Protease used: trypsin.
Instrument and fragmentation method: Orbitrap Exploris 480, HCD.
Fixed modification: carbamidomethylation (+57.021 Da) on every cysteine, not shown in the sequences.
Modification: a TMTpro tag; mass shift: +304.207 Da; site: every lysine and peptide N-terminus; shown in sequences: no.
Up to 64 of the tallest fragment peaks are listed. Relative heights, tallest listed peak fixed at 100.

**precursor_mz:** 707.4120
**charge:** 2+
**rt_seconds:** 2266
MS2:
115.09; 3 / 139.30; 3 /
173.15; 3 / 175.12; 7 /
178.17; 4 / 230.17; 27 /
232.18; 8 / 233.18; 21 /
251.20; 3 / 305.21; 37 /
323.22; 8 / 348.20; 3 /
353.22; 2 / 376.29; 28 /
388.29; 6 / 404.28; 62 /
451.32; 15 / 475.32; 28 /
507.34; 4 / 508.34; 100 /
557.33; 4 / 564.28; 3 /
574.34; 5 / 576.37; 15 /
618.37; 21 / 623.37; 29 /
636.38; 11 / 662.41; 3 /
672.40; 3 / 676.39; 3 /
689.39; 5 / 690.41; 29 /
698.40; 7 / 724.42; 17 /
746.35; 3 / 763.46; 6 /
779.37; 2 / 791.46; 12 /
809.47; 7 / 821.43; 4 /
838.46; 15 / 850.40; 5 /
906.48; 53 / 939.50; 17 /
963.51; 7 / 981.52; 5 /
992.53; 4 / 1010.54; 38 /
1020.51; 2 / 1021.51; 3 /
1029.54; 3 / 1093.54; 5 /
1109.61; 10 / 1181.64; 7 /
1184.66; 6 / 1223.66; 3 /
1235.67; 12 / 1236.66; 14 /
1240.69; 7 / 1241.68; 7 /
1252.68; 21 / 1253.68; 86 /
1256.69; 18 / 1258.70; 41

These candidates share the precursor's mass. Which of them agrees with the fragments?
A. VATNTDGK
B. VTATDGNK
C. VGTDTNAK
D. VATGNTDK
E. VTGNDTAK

A
Matched b and y ions per candidate: 14 for A, 6 for B, 4 for C, 8 for D and 5 for E.

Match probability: 99%
Interpreted peaks: 451.32 y1; 508.34 y2; 623.37 y3; 724.42 y4; 838.46 y5; 939.50 y6; 1010.54 y7; 404.28 b1; 475.32 b2; 576.37 b3; 690.41 b4; 791.46 b5; 906.48 b6; 963.51 b7; 821.43 y5-NH3; 992.53 y7-H2O; 672.40 b4-H2O; 376.29 a1; 662.41 a4; 763.46 a5; 698.40 p-H2O 2+; 305.21 whole tag